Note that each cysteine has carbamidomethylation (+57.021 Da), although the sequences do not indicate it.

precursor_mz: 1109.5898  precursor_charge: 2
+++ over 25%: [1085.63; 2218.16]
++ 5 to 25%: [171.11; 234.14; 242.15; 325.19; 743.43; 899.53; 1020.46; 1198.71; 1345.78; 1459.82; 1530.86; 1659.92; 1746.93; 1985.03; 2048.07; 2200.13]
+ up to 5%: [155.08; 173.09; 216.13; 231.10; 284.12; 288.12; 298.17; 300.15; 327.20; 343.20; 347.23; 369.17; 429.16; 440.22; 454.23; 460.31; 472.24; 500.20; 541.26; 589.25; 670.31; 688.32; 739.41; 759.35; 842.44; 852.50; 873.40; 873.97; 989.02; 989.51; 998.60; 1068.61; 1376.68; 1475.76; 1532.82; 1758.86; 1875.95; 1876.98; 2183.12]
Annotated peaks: 2218.16: precursor, 1085.63: y10, 1746.93: y16, 1530.86: y14, 1198.71: y11, 234.14: y2, 171.11: b2, 899.53: y8, 2048.07: y19, 1459.82: y13, 1345.78: y12, 1659.92: y15, 242.15: b3, 1985.03: b19, 325.19: b4-18, 1020.46: b10, 743.43: y7, 347.23: y3, 343.20: b4, 454.23: b5-18, 1475.76: b14, 998.60: y9, 759.35: b8, 472.24: b5, 284.12: internal GPE, 873.40: b9, 460.31: y4, 688.32: b7, 541.26: b6-18, 173.09: internal AT, 1758.86: b17, 231.10: internal TE, 288.12: internal SEA, 155.08: internal GP, 670.31: b7-18, 873.97: y16^2+, 216.13: y2-18, 1068.61: y10-17, 989.02: y18^2+
Proposed peptide: AVATESEANFISVRGPELLSK
P(correct): 0.99
PTMs: none
Mass error: +0.4 ppm
Bonds covered: 16 of 20
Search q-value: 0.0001
Protein: AAA family ATPase, CDC48 subfamily protein (cdc48-6, A0A060HU21)
Position in protein: 503-523
Protein's organism: Nitrososphaera viennensis
Measured neutral mass: 2217.165 Da
Stretches of unproven order: A1-V2, G15-E17, S20-K21

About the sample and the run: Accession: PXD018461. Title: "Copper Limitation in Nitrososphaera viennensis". The sample analysed here came from Nitrososphaera viennensis EN76. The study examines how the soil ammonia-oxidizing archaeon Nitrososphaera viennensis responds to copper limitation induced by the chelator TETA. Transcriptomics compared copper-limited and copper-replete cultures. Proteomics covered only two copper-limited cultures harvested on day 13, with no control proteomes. Conditions of this sample: strain: EN76; material: cells; treatment: copper limitation (TETA chelator); time: 13 days; extract: TRIzol protein extract. Protease: trypsin. Mass spectrometer: Q Exactive Plus. The software merged each recognised isotope cluster into one peak at charge 1.